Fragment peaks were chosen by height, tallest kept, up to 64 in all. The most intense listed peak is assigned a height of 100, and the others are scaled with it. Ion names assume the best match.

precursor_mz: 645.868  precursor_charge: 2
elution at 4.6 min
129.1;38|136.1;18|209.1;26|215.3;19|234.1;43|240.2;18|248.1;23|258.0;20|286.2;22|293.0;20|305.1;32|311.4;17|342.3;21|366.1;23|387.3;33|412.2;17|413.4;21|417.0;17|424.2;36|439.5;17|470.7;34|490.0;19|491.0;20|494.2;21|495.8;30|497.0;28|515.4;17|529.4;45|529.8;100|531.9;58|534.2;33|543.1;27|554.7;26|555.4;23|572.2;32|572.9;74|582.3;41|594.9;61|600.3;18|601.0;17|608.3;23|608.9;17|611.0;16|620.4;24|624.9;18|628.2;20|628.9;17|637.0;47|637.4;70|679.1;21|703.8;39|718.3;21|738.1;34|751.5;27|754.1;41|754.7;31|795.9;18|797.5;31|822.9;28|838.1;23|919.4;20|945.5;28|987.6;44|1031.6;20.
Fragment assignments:
m/z 234.1: y2 +SK
m/z 305.1: y3 +A
m/z 555.4: y5 +IH
m/z 342.3: b3 +GKR
m/z 439.5: b4 +P
m/z 529.4: b10 2+
m/z 572.9: b11 2+ +S
m/z 129.1: y1-H2O
m/z 718.3: b7-H2O
m/z 637.0: prec-H2O 2+
Suggested sequence: GKRPAPEIHASK (highly likely)
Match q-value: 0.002
Protein's organism: Nitrosopumilus maritimus
Stretches of unproven order: G1-R3, A5-E7, I8-H9

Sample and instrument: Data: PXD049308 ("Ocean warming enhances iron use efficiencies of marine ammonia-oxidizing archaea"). In terms of species, the sample is from Nitrosopumilus maritimus SCM1. Recorded for this sample: strain: SCM1; material: whole cells; medium: trace metal clean medium with 1 mM ammonia. Enzymatic digestion was performed using trypsin. The instrument was Orbitrap Fusion. Fragment masses are of low resolution, good to about 0.5 m/z.